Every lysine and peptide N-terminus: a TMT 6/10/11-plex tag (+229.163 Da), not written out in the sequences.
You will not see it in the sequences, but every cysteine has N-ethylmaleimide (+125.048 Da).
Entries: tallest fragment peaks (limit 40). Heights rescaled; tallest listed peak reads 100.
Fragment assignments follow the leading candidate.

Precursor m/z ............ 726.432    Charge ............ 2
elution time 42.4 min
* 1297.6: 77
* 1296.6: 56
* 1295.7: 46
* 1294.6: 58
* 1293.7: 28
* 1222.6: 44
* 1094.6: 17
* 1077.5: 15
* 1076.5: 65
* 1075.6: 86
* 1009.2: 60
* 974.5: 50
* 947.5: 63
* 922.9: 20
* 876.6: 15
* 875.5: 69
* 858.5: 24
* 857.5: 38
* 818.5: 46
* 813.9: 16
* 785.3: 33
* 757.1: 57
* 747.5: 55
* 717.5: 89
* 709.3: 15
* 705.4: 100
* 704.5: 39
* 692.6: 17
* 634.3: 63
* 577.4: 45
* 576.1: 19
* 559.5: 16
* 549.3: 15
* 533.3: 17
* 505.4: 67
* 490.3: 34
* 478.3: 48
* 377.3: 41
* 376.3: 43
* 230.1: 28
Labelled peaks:
- 376.3: y1
- 505.4: y2
- 634.3: y3
- 747.5: y4
- 875.5: y5
- 974.5: y6
- 1075.6: y7
- 478.3: b2
- 577.4: b3
- 705.4: b4
- 818.5: b5
- 947.5: b6
- 549.3: a3
- 717.5: precursor-H2O++
- 876.6: y5 isotope
ID: FTVQIEEK 99%
Formula: C61[13C]8H112N12[15N]2O19
Calculated monoisotopic mass: 1450.8437 Da
Protein: Vacuolar protein sorting 13D (Vps13d, B1ART2)
Residues: 3939-3946
Taxon: Mus musculus
Measured neutral mass: 1450.849 Da
Order not fixed by the main ion series: none

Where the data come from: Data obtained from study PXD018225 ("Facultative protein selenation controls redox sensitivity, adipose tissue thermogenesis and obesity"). The origin of the sample is Mus musculus. Proteins were proteolysed with trypsin. Instrument used: LTQ Orbitrap Velos. Fragmentation used: CID. Fragment tolerance: 0.5 m/z.